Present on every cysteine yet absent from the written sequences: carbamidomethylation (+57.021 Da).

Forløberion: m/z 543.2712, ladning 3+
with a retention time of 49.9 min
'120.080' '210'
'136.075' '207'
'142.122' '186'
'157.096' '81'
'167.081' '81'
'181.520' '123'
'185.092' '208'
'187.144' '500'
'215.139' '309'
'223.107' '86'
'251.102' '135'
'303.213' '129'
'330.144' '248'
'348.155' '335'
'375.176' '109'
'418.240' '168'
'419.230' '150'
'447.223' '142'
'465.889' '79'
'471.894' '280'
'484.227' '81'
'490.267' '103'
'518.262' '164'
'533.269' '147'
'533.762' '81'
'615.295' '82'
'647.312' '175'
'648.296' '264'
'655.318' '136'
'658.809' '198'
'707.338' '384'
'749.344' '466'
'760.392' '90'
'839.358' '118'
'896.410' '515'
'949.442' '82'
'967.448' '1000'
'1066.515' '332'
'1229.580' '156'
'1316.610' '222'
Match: ITPSYVAFTDDDRK
Certainty: 0.99
Also possible: n/a
Theoretical neutral mass: 1626.7890 Da | Precursor mass error: +1.7 ppm | Cleavages seen: 11 of 13 | Precursor neutral mass: 1626.792 Da | Residues whose order the peaks leave open: I1-T2, R13-K14
Fragment ions: imm F 120.080 | imm Y 136.075 | internal-PS-CO 157.096 | internal-PS-H2O 167.081 | internal-PS 185.092 | a2 187.144 | b2 215.139 | internal-SY-CO 223.107 | internal-SY 251.102 | y2 303.213 | internal-PSY-H2O 330.144 | internal-PSY 348.155 | y6++ 375.176 | y3 418.240 | internal-VAFT 419.230 | internal-PSYV 447.223 | y12+++ 471.894 | y8++ 484.227 | internal-PSYVA 518.262 | y4 533.269 | y9++ 533.762 | y10++ 615.295 | y5 648.296 | y11++ 658.809 | y12++ 707.338 | y6 749.344 | y7 896.410 | y8-H2O 949.442 | y8 967.448 | y9 1066.515 | y10 1229.580 | y11 1316.610

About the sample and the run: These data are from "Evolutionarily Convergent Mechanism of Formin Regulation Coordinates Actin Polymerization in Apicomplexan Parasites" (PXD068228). The sample material stems from Toxoplasma gondii ME49. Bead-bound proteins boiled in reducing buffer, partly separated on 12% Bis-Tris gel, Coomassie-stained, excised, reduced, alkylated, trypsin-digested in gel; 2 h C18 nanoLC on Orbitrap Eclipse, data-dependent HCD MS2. Proteins were digested with trypsin. Mass spectrometer used: Orbitrap Eclipse.